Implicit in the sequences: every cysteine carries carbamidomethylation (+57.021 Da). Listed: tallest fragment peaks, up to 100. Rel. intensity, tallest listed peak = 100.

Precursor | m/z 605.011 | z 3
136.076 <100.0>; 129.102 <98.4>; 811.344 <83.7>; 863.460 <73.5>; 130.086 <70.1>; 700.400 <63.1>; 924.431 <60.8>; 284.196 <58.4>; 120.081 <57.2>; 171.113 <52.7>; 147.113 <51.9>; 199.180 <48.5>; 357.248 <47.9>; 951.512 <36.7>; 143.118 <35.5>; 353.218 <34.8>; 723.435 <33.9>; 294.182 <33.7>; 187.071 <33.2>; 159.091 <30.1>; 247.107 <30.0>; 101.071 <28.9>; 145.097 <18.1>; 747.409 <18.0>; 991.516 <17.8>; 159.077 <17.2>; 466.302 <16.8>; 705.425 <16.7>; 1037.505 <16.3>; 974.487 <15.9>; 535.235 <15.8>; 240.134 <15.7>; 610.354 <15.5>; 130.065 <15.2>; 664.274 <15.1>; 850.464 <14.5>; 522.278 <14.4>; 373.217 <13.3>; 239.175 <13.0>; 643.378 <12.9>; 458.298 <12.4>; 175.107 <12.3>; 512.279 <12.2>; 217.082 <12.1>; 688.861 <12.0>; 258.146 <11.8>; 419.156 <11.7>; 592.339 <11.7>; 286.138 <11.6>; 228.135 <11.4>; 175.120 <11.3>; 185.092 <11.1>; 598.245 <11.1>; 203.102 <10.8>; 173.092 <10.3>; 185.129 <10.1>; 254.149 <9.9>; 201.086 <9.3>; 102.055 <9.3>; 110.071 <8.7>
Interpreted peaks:
* 147.113 = y1
* 357.248 = y3
* 458.298 = y4
* 643.378 = y6
* 700.400 = y7
* 863.460 = y8
* 991.516 = y9
* 258.146 = b2
* 610.354 = b6
* 723.435 = b7
* 129.102 = y1-H2O
* 130.086 = y1-NH3
* 974.487 = y9-NH3
* 240.134 = b2-H2O
* 592.339 = b6-H2O
* 705.425 = b7-H2O
* 353.218 = b7-H2O(2+)
* 102.055 = a1
* 254.149 = int(PVG)
* 466.302 = int(PVGVI)
* 101.071 = Imm-Q
* 136.076 = Imm-Y
Putative IDs: {"EKPVGVIVQYGGQTPLK": "99%"}
Calculated monoisotopic mass: 1812.0145 Da
Bonds covered: 10 of 16
Measured neutral mass: 1812.011 Da

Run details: Peptides were produced with trypsin as the protease. How were the spectra acquired? On Q Exactive HF, using HCD.